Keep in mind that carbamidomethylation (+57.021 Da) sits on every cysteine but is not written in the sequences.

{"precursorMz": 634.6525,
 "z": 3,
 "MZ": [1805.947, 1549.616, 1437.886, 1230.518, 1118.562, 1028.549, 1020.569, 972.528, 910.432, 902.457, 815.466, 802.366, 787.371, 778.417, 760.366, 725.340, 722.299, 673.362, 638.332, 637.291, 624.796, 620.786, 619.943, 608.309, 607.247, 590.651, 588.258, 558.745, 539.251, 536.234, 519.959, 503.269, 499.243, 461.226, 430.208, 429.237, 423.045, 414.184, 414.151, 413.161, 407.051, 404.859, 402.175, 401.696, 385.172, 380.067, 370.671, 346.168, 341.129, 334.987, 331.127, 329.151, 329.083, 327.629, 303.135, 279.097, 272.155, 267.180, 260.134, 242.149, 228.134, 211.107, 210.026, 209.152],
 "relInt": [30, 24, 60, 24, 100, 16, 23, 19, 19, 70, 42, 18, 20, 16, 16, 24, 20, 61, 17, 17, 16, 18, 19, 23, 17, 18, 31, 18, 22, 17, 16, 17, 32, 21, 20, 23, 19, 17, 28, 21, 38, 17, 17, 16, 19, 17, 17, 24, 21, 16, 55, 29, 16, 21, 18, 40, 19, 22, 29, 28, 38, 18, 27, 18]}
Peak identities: y4 503.27; y9 972.53; b3 331.13; a3 303.14
Candidates, best first:
1) SNEVMQIQADILGPCVK - strong
Formula: C80H136N22O27S2; Precursor error: -1.6 ppm; Explained intensity: 7%; Bonds covered: 3 of 16; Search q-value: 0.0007; Measured neutral mass: 1900.936 Da; Order not shown by the fragments: S1-E3, V4-Q8, A9-G13, P14-K17

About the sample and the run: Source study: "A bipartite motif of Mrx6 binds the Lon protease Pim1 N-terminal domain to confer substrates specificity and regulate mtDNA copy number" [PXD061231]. Organism: Saccharomyces cerevisiae. The peptides result from digestion with trypsin. The mass spectrometer was impact II. Charge deconvolution was applied to those fragments whose charge was readable.